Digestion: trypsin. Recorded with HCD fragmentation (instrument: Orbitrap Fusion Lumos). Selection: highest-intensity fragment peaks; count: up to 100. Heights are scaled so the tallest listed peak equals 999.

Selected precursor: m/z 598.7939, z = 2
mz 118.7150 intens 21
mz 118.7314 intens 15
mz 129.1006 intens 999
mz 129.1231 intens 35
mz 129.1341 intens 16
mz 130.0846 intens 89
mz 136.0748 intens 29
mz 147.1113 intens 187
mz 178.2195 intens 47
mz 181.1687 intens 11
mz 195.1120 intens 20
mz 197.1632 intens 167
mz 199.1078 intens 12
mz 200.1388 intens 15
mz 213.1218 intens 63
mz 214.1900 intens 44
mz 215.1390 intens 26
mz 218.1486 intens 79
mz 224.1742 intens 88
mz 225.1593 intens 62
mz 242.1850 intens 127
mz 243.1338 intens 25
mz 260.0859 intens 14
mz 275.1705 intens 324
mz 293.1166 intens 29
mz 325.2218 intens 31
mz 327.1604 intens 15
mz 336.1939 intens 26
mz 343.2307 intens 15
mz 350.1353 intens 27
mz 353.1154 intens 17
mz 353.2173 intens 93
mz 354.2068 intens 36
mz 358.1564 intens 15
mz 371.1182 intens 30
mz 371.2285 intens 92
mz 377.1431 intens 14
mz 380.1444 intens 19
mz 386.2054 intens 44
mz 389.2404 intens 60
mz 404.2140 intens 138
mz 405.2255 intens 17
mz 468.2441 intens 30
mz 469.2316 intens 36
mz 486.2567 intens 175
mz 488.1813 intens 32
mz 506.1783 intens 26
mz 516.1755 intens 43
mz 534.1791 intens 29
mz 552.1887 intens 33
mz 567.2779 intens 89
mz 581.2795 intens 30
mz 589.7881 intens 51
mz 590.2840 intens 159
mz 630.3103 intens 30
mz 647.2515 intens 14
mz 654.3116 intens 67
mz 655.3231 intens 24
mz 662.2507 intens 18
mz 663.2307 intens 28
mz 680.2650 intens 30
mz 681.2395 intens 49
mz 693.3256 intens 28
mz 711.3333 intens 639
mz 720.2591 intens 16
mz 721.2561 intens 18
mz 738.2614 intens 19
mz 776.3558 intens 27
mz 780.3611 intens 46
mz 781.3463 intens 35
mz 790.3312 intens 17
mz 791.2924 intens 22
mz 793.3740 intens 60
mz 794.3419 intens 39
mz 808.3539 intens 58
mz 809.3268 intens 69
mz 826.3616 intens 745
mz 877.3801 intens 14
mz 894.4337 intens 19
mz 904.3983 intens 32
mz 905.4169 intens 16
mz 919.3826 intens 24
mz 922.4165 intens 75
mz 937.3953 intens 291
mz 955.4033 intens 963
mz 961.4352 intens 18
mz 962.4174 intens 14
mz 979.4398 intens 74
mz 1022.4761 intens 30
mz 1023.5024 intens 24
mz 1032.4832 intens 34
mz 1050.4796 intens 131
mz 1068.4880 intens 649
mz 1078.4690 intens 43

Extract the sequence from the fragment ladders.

The precursor appears at m/z 598.7939 with charge 2+; its neutral mass is 1195.573 Da.

y series read C-terminus first; origin at water plus a proton (19.018):
y1 147.1113: +128.0935 = K
y2 218.1486: +71.0373 = A
y3 275.1705: +57.0219 = G
y4 404.2140: +129.0435 = E
y5 567.2779: +163.0639 = Y
y6 654.3116: +87.0337 = S
y7 711.3333: +57.0217 = G
y8 826.3616: +115.0283 = maybe D
y9 955.4033: +129.0417 = E
y10 1068.4880: +113.0847 = L/I
What is left from the last y ion to MH+: 128.09 = K

Reading the b ions from the N-terminus, with a proton (1.007) as the start:
b2 242.1850: +241.1777 = possibly K + L/I
b3 371.2285: +129.0435 = E
b4 486.2567: +115.0282 = maybe D
b6 630.3103: +144.0536 = possibly G + S
b7 793.3740: +163.0637 = Y
b8 922.4165: +129.0425 = E
b9 979.4398: +57.0233 = G
b10 1050.4796: +71.0398 = A
The gap from the last b ion to the whole peptide (MH+, less water) is 128.09, which corresponds to K

These singly charged ions give only part of the sequence: KLE{115.0282}GSYEGAK. L is written for L/I.

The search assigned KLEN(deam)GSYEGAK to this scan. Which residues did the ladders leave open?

N(deam) weighs 115.027, for the gap of 115.0282.
Peptide mass: 1195.572 Da (calculated).

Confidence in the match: confident
What each peak is: y(1)-NH3 at 130.0846; Y immonium at 136.0748; y(1) at 147.1113; y(2)-H2O at 200.1388; a(2) at 214.1900; internal LE-CO at 215.1390; y(2) at 218.1486; b(2)-H2O at 224.1742; b(2)-NH3 at 225.1593; b(2) at 242.1850; internal LE at 243.1338; internal N(deam)GS at 260.0859; y(3) at 275.1705; a(3) at 343.2307; internal YEG at 350.1353; b(3)-H2O at 353.2173; b(3)-NH3 at 354.2068; b(3) at 371.2285; internal SYE at 380.1444; y(4)-H2O at 386.2054; y(4) at 404.2140; b(4)-H2O at 468.2441; b(4)-NH3 at 469.2316; b(4) at 486.2567; y(5) at 567.2779; prec-H2O++ at 589.7881; prec-NH3++ at 590.2840; b(6) at 630.3103; y(6) at 654.3116; y(7)-H2O at 693.3256; y(7) at 711.3333; b(7)-NH3 at 776.3558; b(7) at 793.3740; y(8)-H2O at 808.3539; y(8)-NH3 at 809.3268; y(8) at 826.3616; b(8)-H2O at 904.3983; b(8) at 922.4165; y(9)-H2O at 937.3953; y(9) at 955.4033; b(9)-H2O at 961.4352; b(9)-NH3 at 962.4174; b(9) at 979.4398; a(10) at 1022.4761; b(10) at 1050.4796; y(10) at 1068.4880